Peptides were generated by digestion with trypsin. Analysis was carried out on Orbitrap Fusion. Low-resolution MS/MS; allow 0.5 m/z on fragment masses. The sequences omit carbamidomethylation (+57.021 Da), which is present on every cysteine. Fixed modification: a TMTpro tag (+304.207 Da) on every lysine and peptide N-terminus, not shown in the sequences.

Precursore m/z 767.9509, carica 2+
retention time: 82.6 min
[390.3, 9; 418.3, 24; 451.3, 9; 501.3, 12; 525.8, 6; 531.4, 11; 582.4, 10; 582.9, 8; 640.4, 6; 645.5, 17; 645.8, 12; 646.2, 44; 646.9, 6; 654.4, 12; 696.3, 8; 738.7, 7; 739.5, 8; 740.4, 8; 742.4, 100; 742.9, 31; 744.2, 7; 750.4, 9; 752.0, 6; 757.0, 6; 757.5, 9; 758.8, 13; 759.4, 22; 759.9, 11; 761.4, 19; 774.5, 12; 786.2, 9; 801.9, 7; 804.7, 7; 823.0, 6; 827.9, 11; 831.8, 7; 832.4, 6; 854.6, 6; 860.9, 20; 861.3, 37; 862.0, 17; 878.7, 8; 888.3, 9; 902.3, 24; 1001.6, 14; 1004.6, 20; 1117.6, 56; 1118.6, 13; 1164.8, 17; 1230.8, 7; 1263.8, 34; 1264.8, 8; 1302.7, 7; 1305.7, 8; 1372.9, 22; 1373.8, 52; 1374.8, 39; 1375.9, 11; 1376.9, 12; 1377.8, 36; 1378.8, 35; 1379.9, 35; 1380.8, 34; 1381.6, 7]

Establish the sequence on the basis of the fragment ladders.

Given a precursor m/z of 767.9509 and a charge of 2+, the neutral mass equals 1533.887 Da.

Reading the y ions from the C-terminus, with water plus a proton (19.018) as the start:
y? 761.4: +742.4 = residues not identified by this step
y? 1004.6: +243.2 = a gap (could be D + Q, or E + N, or G + W, or R + S, in either order)
y? 1117.6: +113.0 = L/I
Whole peptide (MH+) minus the last y ion: 417.3 = L/I with the terminal +304.21

Take a proton (1.007) as the start and read the b series from the N-terminus:
b1 418.3: +417.3 = L/I with the terminal +304.21
b2 531.4: +113.1 = L/I
b3 645.5: +114.1 = N
b4 774.5: +129.0 = E
b6 1001.6: +227.1 = a gap (could be A + R, or L/I + N, or Q + V, in either order)
b7 1164.8: +163.2 = Y
b8 1263.8: +99.0 = V
Remaining mass between the last b ion and MH+ - H2O: 253.1 = a gap (could be P + R, in either order)

Reading, N- to C-terminus: LLNE[gap 227.1]YV[gap 253.1] (unresolved stretches are given as masses). L stands for leucine or isoleucine, which have the same mass.

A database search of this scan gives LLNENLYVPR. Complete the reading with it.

227.1: NL, 227.127 by calculation
253.1: PR, 253.154 by calculation
Its calculated mass is 1533.884 Da, and the precursor gives 1533.887.

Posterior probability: 99%
Labelled peaks:
| m/z | ion |
|---|---|
| 761.4 | y6 |
| 1004.6 | y8 |
| 1117.6 | y9 |
| 418.3 | b1 |
| 531.4 | b2 |
| 645.5 | b3 |
| 774.5 | b4 |
| 1001.6 | b6 |
| 1164.8 | b7 |
| 1263.8 | b8 |
| 757.5 | b4-NH3 |
| 390.3 | a1 |
| 758.8 | precursor-H2O++ |
| 1118.6 | y9 isotope |
| 1264.8 | b8 isotope |